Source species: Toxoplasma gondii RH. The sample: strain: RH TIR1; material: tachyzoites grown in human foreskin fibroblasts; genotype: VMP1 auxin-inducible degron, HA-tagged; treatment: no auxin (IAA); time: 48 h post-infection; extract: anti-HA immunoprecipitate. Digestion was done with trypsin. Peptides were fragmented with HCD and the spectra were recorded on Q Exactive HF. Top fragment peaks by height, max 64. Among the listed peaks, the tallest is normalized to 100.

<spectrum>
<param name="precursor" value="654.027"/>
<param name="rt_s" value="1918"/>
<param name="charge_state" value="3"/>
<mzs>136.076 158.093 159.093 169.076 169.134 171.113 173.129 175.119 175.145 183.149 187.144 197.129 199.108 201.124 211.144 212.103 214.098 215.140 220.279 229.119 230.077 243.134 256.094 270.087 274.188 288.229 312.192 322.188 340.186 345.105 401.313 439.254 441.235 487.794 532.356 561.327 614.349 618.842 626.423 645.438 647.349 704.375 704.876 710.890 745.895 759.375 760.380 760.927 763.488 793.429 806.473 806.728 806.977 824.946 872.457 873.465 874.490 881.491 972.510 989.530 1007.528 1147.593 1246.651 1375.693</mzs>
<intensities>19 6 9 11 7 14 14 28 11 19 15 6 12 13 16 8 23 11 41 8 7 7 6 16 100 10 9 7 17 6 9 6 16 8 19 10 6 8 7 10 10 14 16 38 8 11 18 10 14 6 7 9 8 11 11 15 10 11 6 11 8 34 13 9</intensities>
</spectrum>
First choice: TPLEVPLWPTSRPPDVR
Confidence in the match: 0.90
Molecular formula: C90H142N24O25
Backbone bonds with an ion: 6 of 16
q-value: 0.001
From protein: Dipeptidyl peptidase 1 (BN1205_055330, B9QIL3)
Position in protein: 251-267
Taxon: Toxoplasma gondii
Observed mass: 1959.059 Da
Fragment assignments: {"y1+": 175.119, "y2+": 274.188, "y12++": 710.890, "y14++": 824.946, "y15++": 881.491, "b2+": 199.108, "b3+": 312.192, "b4+": 441.235, "y1-NH3+": 158.093, "y9-NH3+": 1007.528, "a2+": 171.113, "PLE internal": 340.186, "PLEV internal": 439.254, "Imm-W": 159.093}